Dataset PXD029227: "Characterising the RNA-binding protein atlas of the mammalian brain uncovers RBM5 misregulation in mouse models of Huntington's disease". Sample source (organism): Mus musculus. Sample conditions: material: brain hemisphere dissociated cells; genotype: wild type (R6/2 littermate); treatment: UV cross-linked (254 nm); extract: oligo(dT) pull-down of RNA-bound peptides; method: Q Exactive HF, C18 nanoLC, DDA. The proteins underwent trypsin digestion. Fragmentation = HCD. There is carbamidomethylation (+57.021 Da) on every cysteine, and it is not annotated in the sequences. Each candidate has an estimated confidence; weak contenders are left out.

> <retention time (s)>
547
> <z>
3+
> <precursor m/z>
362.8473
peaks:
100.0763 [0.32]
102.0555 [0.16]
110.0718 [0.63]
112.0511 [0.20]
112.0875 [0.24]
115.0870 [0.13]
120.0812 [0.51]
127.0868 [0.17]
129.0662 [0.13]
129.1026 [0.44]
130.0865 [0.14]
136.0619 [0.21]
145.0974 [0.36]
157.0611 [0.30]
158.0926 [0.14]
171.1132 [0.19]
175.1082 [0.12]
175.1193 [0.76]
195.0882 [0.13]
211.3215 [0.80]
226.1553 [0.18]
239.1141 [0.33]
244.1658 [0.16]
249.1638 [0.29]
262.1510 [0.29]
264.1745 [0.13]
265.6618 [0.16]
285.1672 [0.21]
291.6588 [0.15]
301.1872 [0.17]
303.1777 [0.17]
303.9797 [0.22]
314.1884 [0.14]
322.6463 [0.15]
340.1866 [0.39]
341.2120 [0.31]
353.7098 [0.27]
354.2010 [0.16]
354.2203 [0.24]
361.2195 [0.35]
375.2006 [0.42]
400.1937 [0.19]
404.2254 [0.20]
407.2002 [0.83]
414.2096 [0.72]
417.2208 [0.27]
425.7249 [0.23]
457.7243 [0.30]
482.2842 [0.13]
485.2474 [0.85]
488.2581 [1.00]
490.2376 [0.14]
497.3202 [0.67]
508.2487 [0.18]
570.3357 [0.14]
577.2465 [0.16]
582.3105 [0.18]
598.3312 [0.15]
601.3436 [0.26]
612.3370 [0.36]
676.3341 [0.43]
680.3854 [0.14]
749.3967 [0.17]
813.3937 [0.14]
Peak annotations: y2 (244.1658) | y3 (301.1872) | y6 (676.3341) | y7 (813.3937) | y7²⁺ (407.2002) | y8²⁺ (457.7243) | y9²⁺ (508.2487) | y1-H2O (129.1026) | y1-NH3 (130.0865) | y2-H2O (226.1553) | y6-CH4SO (612.3370) | y7-CH4SO (749.3967) | y7-CH4SO²⁺ (375.2006) | y8-CH4SO²⁺ (425.7249) | a2 (145.0974) | immonium E (102.0555) | immonium H (110.0718)
Potential peptides:
* ATTHEVM[Oxidation]GPK [0.99]
PTMs: oxidation on M7; Theoretical neutral mass: 1085.5175 Da; Mass error: +2.3 ppm